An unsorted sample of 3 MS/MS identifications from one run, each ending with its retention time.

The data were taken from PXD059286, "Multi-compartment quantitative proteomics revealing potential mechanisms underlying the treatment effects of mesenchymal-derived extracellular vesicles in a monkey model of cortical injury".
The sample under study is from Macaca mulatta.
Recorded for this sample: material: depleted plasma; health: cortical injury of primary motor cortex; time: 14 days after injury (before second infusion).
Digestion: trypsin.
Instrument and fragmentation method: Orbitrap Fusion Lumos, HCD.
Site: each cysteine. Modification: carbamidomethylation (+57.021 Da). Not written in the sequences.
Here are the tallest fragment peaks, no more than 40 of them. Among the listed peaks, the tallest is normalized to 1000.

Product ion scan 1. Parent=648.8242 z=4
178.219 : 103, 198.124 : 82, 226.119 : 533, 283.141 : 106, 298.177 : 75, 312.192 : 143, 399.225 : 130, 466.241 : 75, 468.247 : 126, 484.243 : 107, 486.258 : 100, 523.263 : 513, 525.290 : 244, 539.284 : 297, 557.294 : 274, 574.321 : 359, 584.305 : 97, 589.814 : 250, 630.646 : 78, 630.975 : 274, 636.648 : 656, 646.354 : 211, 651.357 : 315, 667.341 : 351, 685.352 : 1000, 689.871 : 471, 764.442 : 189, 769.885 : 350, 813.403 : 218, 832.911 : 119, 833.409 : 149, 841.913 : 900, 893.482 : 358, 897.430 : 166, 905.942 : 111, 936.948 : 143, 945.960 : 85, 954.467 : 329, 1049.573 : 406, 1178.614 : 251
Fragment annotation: y4 (466.241), y5 +G (523.263), y6 +K (651.357), y7 +I (764.442), y8 +E (893.482), y10 +GV (1049.573), y10(2+) (525.290), y11 +E (1178.614), y11(2+) (589.814), y12(2+) +L (646.354), y13(2+) +S (689.871), y14(2+) +C (769.885), y15(2+) +S (813.403), y16(2+) +G (841.913), y17(2+) +Q (905.942), y18(2+) +P (954.467), y18(3+) (636.648), b3 +TPL (312.192), b4 +S (399.225), b5 +S (486.258), b6 +A (557.294), b7 +Q (685.352), y16-18(2+) (832.911), y17-17(2+) (897.430), y18-17(2+) (945.960), b5-18 (468.247), b6-18 (539.284), b7-18 (667.341), internal-QP-28 (198.124), internal-QP (226.119), internal-PQG (283.141), internal-PLS (298.177), internal-PLSSAQ (584.305), y16-18(2+) M+1 (833.409)
Candidate sequences: {"TPLSSAQPQGSCSLEGVEIKGGSFR": "confident"}
Recorded at 73.6 min

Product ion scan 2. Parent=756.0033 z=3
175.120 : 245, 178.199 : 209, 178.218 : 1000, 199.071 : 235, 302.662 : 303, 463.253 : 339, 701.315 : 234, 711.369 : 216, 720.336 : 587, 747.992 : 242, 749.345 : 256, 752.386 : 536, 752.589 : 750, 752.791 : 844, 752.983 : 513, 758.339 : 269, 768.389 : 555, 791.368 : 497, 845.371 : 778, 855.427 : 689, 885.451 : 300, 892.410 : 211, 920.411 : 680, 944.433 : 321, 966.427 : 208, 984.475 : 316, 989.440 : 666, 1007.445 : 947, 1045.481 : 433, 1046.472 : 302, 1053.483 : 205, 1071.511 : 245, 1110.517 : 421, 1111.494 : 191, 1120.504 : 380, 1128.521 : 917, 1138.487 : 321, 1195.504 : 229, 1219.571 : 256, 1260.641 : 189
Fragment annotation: y4 (463.253), y6 +TF (711.369), y7 +G (768.389), y8 +S (855.427), y9 +E (984.475), y10 +S (1071.511), y11 +G (1128.521), b6 (720.336), b7 +A (791.368), b8 +E (920.411), b9 +S (1007.445), b10 +M (1138.487), b11 +G (1195.504), y10-18 (1053.483), y11-18 (1110.517), y11-17 (1111.494), b9-18 (989.440)
Candidate sequences: {"REFASEAESMGSESGTFTNTK": "confident"}
Recorded at 53.2 min

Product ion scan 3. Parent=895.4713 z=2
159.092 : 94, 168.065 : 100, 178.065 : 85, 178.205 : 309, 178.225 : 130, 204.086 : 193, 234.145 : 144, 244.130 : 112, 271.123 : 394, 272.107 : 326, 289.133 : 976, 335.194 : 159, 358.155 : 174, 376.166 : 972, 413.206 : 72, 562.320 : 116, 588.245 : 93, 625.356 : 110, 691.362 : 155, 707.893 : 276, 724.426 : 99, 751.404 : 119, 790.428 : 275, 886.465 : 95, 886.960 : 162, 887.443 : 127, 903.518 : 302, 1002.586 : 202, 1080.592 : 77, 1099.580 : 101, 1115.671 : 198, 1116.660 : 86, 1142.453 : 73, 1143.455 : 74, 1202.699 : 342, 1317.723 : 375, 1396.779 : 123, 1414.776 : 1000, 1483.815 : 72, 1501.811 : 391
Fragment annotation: y2 +SK (234.145), y3 +T (335.194), y5 +NL (562.320), y6 +E (691.362), y7 +V (790.428), y8 +I (903.518), y9 +V (1002.586), y10 +I (1115.671), y11 +S (1202.699), y12 +N(+0.98) (1317.723), y13 +P (1414.776), y13(2+) (707.893), y14 +S (1501.811), y14(2+) (751.404), b2 +CK (289.133), b3 +S (376.166), b5 +PN(+0.98) (588.245), b10 (1099.580), y13-18 (1396.779), y14-18 (1483.815), b2-18 (271.123), b2-17 (272.107), b3-18 (358.155), prec-18(2+) (886.465), prec-17(2+) (886.960), internal-PN(+0.98)SI (413.206), internal-PN(+0.98)SIVI (625.356)
Candidate sequences: {"CKSPN(+0.98)SIVIVENLTSK": "confident"}
Recorded at 81.8 min